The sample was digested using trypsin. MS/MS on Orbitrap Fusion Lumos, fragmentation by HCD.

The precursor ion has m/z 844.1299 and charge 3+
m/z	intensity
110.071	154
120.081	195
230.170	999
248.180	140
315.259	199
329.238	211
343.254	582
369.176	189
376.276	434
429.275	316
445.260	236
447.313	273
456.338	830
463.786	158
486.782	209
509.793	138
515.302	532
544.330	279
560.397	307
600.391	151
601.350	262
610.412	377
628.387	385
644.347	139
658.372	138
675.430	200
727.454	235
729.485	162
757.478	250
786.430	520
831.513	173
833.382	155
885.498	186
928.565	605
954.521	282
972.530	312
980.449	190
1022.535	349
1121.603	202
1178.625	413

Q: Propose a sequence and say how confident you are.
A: [+229.1629]-SQVGGQVSVEVDSTPGVDLAK[+229.1629], 99%

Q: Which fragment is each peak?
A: 376.276: y1, 447.313: y2, 560.397: y3, 675.430: y4, 831.513: y6, 928.565: y7, 445.260: b2, 544.330: b3, 601.350: b4, 658.372: b5, 786.430: b6, 885.498: b7, 972.530: b8, 954.521: b8-H2O, 369.176: internal PGVD, 230.170: tag ion

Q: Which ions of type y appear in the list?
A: y1, y2, y3, y4, y6 and y7.

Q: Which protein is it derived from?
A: Keratin, type I cytoskeletal 19 (Krt19, P19001), residues 230 to 250.